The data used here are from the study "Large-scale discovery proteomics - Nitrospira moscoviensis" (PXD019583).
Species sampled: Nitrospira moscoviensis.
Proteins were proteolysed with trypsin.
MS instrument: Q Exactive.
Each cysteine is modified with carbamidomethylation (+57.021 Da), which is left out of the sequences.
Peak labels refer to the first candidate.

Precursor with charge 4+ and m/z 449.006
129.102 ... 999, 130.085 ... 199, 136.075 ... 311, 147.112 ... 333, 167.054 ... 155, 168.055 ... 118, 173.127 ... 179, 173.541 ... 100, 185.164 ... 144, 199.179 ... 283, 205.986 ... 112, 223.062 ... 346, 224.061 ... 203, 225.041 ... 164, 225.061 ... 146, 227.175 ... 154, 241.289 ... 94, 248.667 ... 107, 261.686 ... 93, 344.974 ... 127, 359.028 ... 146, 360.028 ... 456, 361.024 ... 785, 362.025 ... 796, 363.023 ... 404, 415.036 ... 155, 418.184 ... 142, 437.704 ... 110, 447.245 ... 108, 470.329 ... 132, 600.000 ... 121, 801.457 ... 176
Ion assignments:
129.102	y1-H2O
147.112	y1
136.075	imm(Y)
199.179	a2
130.085	y1-NH3
801.457	y7
227.175	b2
447.245	b8^2
248.667	y4^2
Proposed peptide: LLKENGHTVAAYHLVK
Confidence: 0.90
Runners-up: nothing close
Mods: none; Organism: Nitrospira moscoviensis; Observed mass: 1791.995 Da